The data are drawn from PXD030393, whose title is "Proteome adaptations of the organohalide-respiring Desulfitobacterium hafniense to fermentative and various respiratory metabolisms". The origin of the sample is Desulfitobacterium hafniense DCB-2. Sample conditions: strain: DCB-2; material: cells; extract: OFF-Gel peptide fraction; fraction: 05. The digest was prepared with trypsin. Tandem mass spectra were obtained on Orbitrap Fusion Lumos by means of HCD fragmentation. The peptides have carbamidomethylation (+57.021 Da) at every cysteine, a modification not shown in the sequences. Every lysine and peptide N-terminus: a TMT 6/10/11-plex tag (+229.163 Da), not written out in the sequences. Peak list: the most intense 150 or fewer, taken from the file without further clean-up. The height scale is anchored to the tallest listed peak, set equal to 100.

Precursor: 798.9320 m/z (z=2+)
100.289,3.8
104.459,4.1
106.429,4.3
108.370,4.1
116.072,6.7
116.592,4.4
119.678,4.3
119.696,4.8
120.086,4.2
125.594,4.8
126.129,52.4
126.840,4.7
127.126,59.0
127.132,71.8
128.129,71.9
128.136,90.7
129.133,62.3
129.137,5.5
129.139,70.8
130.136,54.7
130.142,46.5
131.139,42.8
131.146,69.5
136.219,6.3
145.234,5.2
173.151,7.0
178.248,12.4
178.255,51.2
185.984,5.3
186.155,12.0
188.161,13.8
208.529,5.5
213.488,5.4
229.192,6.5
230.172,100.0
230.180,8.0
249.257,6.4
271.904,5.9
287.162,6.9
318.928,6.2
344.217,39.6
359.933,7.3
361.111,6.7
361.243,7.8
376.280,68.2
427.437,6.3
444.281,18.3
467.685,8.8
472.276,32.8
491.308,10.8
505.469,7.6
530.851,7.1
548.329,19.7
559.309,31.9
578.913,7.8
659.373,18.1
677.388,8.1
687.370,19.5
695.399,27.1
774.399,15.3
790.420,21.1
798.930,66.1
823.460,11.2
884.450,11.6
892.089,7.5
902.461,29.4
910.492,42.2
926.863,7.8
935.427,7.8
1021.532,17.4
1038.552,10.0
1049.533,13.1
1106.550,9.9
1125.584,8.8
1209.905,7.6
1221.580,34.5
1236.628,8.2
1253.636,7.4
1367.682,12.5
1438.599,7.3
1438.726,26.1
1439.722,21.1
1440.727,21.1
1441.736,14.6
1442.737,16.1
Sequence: NQSQSQFGDK
Confidence: confident, 99%
PTMs: only the fixed ones; Elemental formula: C62[13C]8H111N17[15N]2O23; Matched intensity: 77%; Source protein: Flagellar protein FlaG protein (Dhaf_4190, B8FTV5); Position in protein: 46-55
Identified fragments: 376.28 (y1) | 491.31 (y2) | 548.33 (y3) | 695.40 (y4) | 823.46 (y5) | 910.49 (y6) | 1038.55 (y7) | 1125.58 (y8) | 1253.64 (y9) | 344.22 (b1) | 472.28 (b2) | 559.31 (b3) | 687.37 (b4) | 774.40 (b5) | 902.46 (b6) | 1049.53 (b7) | 1106.55 (b8) | 1221.58 (b9) | 677.39 (y4-H2O) | 1021.53 (y7-NH3) | 1236.63 (y9-NH3) | 884.45 (b6-H2O) | 444.28 (a2) | 659.37 (a4) | 790.42 (prec-NH3++) | 798.93 (prec++) | 230.17 (cleaved tag) | 126.13 (tag reporter) | 127.13 (tag reporter) | 127.13 (tag reporter) | 128.13 (tag reporter) | 128.14 (tag reporter) | 129.13 (tag reporter) | 129.14 (tag reporter) | 129.14 (tag reporter) | 130.14 (tag reporter) | 130.14 (tag reporter) | 131.14 (tag reporter) | 131.15 (tag reporter)